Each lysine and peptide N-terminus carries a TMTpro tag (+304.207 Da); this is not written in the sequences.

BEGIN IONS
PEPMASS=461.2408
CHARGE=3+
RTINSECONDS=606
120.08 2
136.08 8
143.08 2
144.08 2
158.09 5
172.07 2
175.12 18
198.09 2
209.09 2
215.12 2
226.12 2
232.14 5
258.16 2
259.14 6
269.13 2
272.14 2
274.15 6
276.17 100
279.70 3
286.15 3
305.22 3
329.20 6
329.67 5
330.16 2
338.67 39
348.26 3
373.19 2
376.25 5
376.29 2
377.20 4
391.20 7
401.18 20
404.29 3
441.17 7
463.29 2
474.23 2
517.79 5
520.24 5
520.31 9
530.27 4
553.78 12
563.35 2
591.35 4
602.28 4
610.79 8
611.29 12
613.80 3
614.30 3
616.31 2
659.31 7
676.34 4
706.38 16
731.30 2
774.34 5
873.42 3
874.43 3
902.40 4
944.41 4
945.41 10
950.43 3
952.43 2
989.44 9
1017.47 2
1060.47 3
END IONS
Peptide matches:
1. ASGADERDTR, 0.99
Mods: only the fixed ones | Calculated monoisotopic mass: 1380.6918 Da | Matched intensity: 70% | Bonds covered: 9 of 9 | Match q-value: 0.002 | Species: Mus musculus | Residues whose order the peaks leave open: none
Fragment annotation:
- 158.09: y1-NH3
- 175.12: y1
- 258.16: y2-H2O
- 259.14: y2-NH3
- 272.14: internal-RD
- 274.15: y4 2+
- 276.17: y2
- 286.15: internal-ER
- 305.22: cleaved tag
- 329.67: y5-H2O 2+
- 330.16: y5-NH3 2+
- 338.67: y5 2+
- 348.26: a1
- 373.19: y3-H2O
- 376.25: b1
- 391.20: y3
- 401.18: internal-DER
- 463.29: b2
- 520.31: b3
- 530.27: y4-NH3
- 553.78: b8 2+
- 563.35: a4
- 591.35: b4
- 659.31: y5-NH3
- 676.34: y5
- 706.38: b5
- 774.34: y6-NH3
- 902.40: y8-NH3
- 989.44: y9-NH3

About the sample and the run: Organism: Mus musculus. Conditions of this sample: run type: fraction series; material: hippocampus; fraction: 10. Proteins were subjected to digestion with trypsin. Instrument and fragmentation method: Orbitrap Exploris 480, HCD.